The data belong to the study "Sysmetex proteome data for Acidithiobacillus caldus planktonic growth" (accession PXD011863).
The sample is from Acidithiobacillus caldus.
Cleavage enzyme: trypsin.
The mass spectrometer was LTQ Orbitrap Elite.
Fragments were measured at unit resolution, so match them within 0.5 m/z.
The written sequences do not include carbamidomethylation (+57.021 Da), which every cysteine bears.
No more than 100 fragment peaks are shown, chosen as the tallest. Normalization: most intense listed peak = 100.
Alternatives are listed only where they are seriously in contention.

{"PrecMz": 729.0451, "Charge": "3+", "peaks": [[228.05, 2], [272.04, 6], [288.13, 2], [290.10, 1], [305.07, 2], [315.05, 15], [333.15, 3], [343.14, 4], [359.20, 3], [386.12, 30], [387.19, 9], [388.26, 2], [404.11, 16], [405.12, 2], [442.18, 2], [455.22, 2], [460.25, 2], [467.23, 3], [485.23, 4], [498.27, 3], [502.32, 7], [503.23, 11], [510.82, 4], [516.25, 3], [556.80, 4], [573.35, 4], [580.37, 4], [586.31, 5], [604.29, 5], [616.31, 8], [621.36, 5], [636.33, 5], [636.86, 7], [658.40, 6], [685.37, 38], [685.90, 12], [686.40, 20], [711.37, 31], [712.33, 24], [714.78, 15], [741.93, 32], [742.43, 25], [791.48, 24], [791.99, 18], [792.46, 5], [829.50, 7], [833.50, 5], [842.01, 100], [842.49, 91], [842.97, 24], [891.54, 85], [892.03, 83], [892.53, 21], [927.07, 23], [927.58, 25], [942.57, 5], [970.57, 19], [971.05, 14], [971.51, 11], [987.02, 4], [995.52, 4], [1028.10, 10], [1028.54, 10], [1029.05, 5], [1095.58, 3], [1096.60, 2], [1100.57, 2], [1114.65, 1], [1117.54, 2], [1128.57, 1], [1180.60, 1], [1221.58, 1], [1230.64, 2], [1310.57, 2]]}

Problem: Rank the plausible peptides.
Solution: (+43.01)-SDSAVTVLQEALEENPRRK
Reliability: 0.90

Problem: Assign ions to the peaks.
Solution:
m/z 556.80: y9++
m/z 621.36: y10++
m/z 685.37: y11++
m/z 741.93: y12++
m/z 791.48: y13++
m/z 842.01: y14++
m/z 891.54: y15++
m/z 927.07: y16++
m/z 970.57: y17++
m/z 1028.10: y18++
m/z 333.15: b3
m/z 404.11: b4
m/z 503.23: b5
m/z 604.29: b6
m/z 1095.58: y9-NH3
m/z 228.05: b2-H2O
m/z 315.05: b3-H2O
m/z 386.12: b4-H2O
m/z 485.23: b5-H2O
m/z 586.31: b6-H2O
m/z 305.07: a3
m/z 387.19: b4-H2O isotope
m/z 405.12: b4 isotope
m/z 1096.60: y9-NH3 isotope

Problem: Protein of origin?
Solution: Pilus assembly protein FimV (BAE27_00580, A0A1E7YR21), residues 547 to 565.

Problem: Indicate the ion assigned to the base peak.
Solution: Peak at m/z 842.01, assigned y14++: the last 14 residues (TVLQEALEENPRRK), charge 2+.